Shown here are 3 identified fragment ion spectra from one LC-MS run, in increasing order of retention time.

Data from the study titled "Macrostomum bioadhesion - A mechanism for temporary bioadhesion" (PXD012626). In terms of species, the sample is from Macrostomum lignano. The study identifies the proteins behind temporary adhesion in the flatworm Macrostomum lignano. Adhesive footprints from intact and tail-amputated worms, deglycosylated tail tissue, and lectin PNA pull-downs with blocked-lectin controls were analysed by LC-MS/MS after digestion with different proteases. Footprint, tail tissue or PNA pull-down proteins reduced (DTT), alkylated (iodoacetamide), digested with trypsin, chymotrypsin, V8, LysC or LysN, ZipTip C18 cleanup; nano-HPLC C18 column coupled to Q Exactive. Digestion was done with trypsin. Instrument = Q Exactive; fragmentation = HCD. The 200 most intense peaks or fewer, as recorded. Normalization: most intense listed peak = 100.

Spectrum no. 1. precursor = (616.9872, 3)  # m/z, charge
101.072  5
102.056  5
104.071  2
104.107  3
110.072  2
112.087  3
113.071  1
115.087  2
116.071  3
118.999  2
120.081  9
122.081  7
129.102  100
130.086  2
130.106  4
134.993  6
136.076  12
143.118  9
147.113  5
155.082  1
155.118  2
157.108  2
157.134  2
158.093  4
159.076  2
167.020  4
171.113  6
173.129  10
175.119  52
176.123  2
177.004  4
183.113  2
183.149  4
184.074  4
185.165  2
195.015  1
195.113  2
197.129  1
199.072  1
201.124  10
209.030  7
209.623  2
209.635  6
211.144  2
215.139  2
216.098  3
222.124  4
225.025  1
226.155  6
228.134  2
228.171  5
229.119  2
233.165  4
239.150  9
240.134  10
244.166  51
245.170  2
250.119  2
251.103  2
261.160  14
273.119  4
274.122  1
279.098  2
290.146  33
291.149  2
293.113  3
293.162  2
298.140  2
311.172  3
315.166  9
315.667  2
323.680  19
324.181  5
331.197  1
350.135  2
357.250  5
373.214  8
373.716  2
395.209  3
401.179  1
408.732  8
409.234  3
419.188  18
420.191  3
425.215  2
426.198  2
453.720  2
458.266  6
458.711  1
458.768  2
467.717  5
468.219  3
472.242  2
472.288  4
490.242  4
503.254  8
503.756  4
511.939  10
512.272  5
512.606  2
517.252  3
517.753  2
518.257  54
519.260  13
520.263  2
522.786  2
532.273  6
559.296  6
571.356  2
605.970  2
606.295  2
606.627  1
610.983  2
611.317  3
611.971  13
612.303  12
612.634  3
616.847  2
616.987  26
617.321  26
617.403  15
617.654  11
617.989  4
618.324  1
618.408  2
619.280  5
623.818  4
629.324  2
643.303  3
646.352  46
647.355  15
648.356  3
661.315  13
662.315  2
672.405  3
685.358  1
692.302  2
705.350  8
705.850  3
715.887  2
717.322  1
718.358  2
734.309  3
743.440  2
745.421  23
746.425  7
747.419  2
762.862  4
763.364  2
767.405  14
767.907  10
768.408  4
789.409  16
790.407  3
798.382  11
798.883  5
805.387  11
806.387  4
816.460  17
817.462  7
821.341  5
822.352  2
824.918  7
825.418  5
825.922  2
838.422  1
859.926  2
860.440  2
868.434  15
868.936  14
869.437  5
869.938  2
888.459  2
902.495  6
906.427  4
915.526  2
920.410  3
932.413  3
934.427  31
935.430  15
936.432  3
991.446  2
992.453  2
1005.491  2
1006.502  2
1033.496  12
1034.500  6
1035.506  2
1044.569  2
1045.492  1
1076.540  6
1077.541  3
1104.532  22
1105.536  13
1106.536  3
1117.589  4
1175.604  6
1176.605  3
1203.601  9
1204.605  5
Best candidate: LSDFRADEVAVKVEDR
Chance of being right: 0.99
Bonds covered: 12 of 15
Order not shown by the fragments: F4-D7
Fragment assignments:
* 102.06 = imm E
* 112.09 = imm R-NH3
* 120.08 = imm F
* 143.12 = internal-VA-CO
* 157.11 = y1-H2O
* 158.09 = y1-NH3
* 171.11 = internal-VA
* 173.13 = a2
* 175.12 = y1
* 176.12 = y1 isotope
* 183.11 = b2-H2O
* 201.12 = b2
* 228.17 = internal-VK
* 229.12 = internal-EV
* 273.12 = y2-NH3
* 274.12 = y2-NH3 isotope
* 290.15 = y2
* 291.15 = y2 isotope
* 298.14 = b3-H2O
* 315.17 = y5-NH3++
* 315.67 = y5-NH3++ isotope
* 323.68 = y5++
* 324.18 = y5++ isotope
* 350.14 = internal-SDF
* 373.21 = y6++
* 373.72 = y6++ isotope
* 401.18 = y3-H2O
* 408.73 = y7++
* 409.23 = y7++ isotope
* 419.19 = y3
* 420.19 = y3 isotope
* 458.27 = y8++
* 458.71 = b8-H2O++
* 458.77 = y8++ isotope
* 467.72 = b8++
* 468.22 = b8++ isotope
* 472.24 = internal-KVED
* 490.24 = internal-DFRA
* 511.94 = y13+++
* 512.27 = y13+++ isotope
* 512.61 = y13+++ 2nd isotope
* 517.25 = b9++
* 517.75 = b9++ isotope
* 518.26 = y4
* 519.26 = y4 isotope
* 520.26 = y4 2nd isotope
* 522.79 = y9++
* 610.98 = parent-H2O+++
* 611.32 = parent-NH3+++
* 616.99 = parent+++
* 617.32 = parent+++ isotope
* 617.65 = parent+++ 2nd isotope
* 617.99 = parent+++ 3rd isotope
* 629.32 = y5-NH3
* 646.35 = y5
* 647.36 = y5 isotope
* 648.36 = y5 2nd isotope
* 685.36 = y12-NH3++
* 715.89 = b13++
* 745.42 = y6
* 746.43 = y6 isotope
* 767.41 = y13++
* 767.91 = y13++ isotope
* 768.41 = y13++ 2nd isotope
* 805.39 = b7
* 806.39 = b7 isotope
* 816.46 = y7
* 817.46 = y7 isotope
* 824.92 = y14++
* 825.42 = y14++ isotope
* 825.92 = y14++ 2nd isotope
* 859.93 = y15-NH3++
* 868.43 = y15++
* 868.94 = y15++ isotope
* 869.44 = y15++ 2nd isotope
* 869.94 = y15++ 3rd isotope
* 906.43 = a8
* 915.53 = y8
* 934.43 = b8
* 935.43 = b8 isotope
* 936.43 = b8 2nd isotope
* 1033.50 = b9
* 1034.50 = b9 isotope
* 1035.51 = b9 2nd isotope
* 1044.57 = y9
* 1076.54 = a10
* 1077.54 = a10 isotope
* 1104.53 = b10
* 1105.54 = b10 isotope
* 1106.54 = b10 2nd isotope
* 1175.60 = a11
* 1176.61 = a11 isotope
* 1203.60 = b11
* 1204.61 = b11 isotope
Probable second peptide in the scan: QKADYESQIKELEDR/3 at m/z 617.97, with y4 532.27, y5 661.32, y6 789.41, y7 902.50, y9 1117.59

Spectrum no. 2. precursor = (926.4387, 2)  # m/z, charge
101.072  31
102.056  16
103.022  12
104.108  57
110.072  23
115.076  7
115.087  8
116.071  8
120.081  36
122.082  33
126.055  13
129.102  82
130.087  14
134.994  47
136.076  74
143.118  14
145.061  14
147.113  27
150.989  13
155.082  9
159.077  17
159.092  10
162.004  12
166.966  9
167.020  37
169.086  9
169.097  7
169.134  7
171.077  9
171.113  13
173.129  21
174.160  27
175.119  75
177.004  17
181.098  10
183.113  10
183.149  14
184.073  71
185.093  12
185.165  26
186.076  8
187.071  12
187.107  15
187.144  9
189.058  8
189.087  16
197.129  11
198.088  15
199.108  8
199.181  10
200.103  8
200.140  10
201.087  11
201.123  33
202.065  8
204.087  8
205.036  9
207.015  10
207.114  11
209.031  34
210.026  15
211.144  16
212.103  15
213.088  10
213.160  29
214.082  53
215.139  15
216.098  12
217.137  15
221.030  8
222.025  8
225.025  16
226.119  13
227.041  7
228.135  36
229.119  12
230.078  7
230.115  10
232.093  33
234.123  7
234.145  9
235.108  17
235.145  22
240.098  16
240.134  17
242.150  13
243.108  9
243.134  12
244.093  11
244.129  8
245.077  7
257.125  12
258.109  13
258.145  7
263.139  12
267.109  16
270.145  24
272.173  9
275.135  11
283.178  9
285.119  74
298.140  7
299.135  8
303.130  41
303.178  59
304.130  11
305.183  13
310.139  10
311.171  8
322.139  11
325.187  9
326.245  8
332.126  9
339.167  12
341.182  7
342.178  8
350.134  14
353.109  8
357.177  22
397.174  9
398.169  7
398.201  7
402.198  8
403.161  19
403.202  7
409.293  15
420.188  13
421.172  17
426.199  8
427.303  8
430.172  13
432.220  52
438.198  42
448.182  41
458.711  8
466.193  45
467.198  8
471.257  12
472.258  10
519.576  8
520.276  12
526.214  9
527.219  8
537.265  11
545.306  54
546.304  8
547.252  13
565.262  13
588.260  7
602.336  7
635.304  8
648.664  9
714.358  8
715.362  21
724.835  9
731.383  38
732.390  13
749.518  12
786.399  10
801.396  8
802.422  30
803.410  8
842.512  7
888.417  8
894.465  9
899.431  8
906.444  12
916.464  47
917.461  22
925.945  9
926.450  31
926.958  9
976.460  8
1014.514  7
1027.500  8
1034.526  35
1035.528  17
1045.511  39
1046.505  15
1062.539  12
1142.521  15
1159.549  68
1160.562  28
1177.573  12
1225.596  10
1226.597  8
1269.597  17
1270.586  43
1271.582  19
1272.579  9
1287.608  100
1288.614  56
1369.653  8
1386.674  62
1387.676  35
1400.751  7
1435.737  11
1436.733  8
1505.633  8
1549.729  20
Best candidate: SGSAYVQNENAWLEQR
Chance of being right: 0.99
Bonds covered: 14 of 15
Order not shown by the fragments: S1-G2
Fragment assignments:
* 101.07 = imm Q
* 102.06 = imm E
* 136.08 = imm Y
* 145.06 = b2
* 159.08 = internal-SA
* 159.09 = imm W
* 175.12 = y1
* 198.09 = internal-GSA-H2O
* 200.14 = internal-VQ-CO
* 207.11 = internal-AY-CO
* 214.08 = b3-H2O
* 215.14 = internal-LE-CO
* 216.10 = internal-GSA
* 228.14 = internal-VQ
* 230.12 = internal-EQ-CO
* 232.09 = b3
* 235.11 = internal-AY
* 235.15 = internal-YV-CO
* 240.10 = internal-EQ-H2O
* 243.11 = internal-QN
* 243.13 = internal-LE
* 244.09 = internal-NE
* 258.11 = internal-EQ
* 263.14 = internal-YV
* 275.14 = a4
* 285.12 = b4-H2O
* 303.13 = b4
* 303.18 = y2
* 304.13 = internal-SAY-H2O
* 322.14 = internal-SAY
* 342.18 = internal-VQN
* 432.22 = y3
* 438.20 = a5
* 448.18 = b5-H2O
* 466.19 = b5
* 467.20 = b5 isotope
* 537.27 = a6
* 545.31 = y4
* 546.30 = y4 isotope
* 547.25 = b6-H2O
* 565.26 = b6
* 635.30 = y10-H2O++
* 714.36 = y5-NH3
* 731.38 = y5
* 732.39 = y5 isotope
* 802.42 = y6
* 899.43 = y7-NH3
* 916.46 = y7
* 917.46 = y7 isotope
* 1027.50 = y8-H2O
* 1045.51 = y8
* 1142.52 = y9-NH3
* 1159.55 = y9
* 1160.56 = y9 isotope
* 1269.60 = y10-H2O
* 1270.59 = y10-NH3
* 1271.58 = y10-NH3 isotope
* 1272.58 = y10-NH3 2nd isotope
* 1287.61 = y10
* 1288.61 = y10 isotope
* 1369.65 = y11-NH3
* 1386.67 = y11
* 1387.68 = y11 isotope
* 1549.73 = y12

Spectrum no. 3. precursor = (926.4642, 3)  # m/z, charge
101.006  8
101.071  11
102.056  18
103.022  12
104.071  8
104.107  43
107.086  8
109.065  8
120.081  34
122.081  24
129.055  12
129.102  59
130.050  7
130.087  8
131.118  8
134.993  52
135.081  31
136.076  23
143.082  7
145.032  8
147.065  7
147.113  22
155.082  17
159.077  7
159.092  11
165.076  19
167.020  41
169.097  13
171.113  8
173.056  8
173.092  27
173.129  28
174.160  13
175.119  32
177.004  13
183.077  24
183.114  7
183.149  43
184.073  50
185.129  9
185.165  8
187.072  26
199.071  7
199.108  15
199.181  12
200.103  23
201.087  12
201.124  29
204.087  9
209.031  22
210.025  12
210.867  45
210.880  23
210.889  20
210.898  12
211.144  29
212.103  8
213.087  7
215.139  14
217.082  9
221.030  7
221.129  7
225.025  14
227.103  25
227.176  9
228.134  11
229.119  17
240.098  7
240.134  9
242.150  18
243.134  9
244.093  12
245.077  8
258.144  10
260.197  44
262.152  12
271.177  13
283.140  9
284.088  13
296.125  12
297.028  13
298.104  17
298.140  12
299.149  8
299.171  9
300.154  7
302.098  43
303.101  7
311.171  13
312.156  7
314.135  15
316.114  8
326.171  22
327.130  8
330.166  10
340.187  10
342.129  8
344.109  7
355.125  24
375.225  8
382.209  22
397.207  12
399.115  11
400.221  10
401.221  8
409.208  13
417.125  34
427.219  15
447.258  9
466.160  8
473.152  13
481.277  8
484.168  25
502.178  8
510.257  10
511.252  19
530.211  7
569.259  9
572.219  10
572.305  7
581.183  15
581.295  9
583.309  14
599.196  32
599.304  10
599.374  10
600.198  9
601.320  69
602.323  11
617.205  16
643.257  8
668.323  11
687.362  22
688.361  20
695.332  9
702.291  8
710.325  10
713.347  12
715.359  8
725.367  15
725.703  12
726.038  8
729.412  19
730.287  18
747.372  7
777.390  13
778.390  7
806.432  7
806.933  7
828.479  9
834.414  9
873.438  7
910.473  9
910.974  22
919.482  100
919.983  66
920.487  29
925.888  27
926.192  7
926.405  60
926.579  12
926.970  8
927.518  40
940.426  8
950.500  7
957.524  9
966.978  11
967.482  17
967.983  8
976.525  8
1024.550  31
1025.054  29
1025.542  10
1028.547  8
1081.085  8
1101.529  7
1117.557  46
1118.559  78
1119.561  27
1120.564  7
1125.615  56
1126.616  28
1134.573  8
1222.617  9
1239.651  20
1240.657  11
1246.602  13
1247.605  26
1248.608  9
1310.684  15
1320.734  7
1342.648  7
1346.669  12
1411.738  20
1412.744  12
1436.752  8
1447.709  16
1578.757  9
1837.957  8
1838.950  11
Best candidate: EADGEDLPIPESLTANPAEVKPEDLK
Chance of being right: 0.90
Bonds covered: 18 of 25
Order not shown by the fragments: E1-A2, G4-E5, P8-I9, P10-E11, S12-L13, P17-A18, P22-E23
Fragment assignments:
* 102.06 = a1
* 129.10 = y1-H2O
* 130.09 = y1-NH3
* 147.11 = y1
* 173.09 = a2
* 183.08 = b2-H2O
* 201.09 = b2
* 244.09 = internal-ADG
* 260.20 = y2
* 283.14 = internal-ANP
* 284.09 = internal-DGE-H2O
* 296.13 = internal-PES-H2O
* 298.10 = b3-H2O
* 298.14 = internal-PAE
* 300.15 = internal-AEV
* 302.10 = internal-DGE
* 303.10 = internal-DGE isotope
* 312.16 = internal-ESL-H2O
* 314.14 = internal-PES
* 316.11 = b3
* 326.17 = internal-DLP
* 330.17 = internal-ESL
* 340.19 = internal-IPE
* 342.13 = internal-PED
* 355.13 = b4-H2O
* 375.23 = y3
* 397.21 = internal-PAEV
* 400.22 = internal-LTAN
* 417.13 = internal-DGED
* 427.22 = internal-IPES
* 484.17 = b5-H2O
* 502.18 = b5
* 583.31 = y5-H2O
* 599.20 = b6-H2O
* 599.30 = internal-PESLTA
* 600.20 = b6-H2O isotope
* 601.32 = y5
* 602.32 = y5 isotope
* 617.21 = b6
* 702.29 = a7
* 729.41 = y6
* 730.29 = b7
* 806.43 = y15++
* 806.93 = y15++ isotope
* 828.48 = y7
* 910.47 = y17-H2O++
* 910.97 = y17-NH3++
* 919.48 = y17++
* 919.98 = y17++ isotope
* 920.49 = y17++ 2nd isotope
* 940.43 = b9
* 957.52 = y8
* 1024.55 = y19++
* 1025.05 = y19++ isotope
* 1081.09 = y20++
* 1125.62 = y10
* 1126.62 = y10 isotope
* 1239.65 = y11
* 1240.66 = y11 isotope
* 1310.68 = y12
* 1411.74 = y13
* 1412.74 = y13 isotope
* 1837.96 = y17
* 1838.95 = y17 isotope